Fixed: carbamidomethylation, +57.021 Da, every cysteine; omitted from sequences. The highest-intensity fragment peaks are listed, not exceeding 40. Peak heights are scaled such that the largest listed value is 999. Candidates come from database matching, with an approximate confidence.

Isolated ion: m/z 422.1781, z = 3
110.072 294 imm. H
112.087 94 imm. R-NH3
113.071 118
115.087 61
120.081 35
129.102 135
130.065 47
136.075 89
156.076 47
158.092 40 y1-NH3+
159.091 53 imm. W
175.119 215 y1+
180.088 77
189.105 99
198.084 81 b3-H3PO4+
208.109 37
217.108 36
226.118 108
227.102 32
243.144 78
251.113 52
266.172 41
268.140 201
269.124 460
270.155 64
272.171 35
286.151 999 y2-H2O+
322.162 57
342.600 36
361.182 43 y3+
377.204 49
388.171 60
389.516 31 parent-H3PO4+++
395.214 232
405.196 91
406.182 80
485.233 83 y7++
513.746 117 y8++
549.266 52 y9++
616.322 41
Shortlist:
#1 S(+79.97)AGWREHGER [0.99]
PTMs: phosphorylation on S1 | Formula: C49H74N19O19P | Monoisotopic mass: 1263.5146 Da | Bond coverage: 5 of 9 | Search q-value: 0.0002 | Protein: GRB10-interacting GYF protein 1 (GIGYF1, O75420) | Residues: 237-246 | Precursor neutral mass: 1263.512 Da

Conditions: Sample from Homo sapiens. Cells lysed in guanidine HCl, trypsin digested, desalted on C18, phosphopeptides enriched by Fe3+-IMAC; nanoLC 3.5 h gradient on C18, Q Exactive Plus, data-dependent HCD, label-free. The digesting enzyme was trypsin. Spectra were recorded on Q Exactive Plus using HCD fragmentation.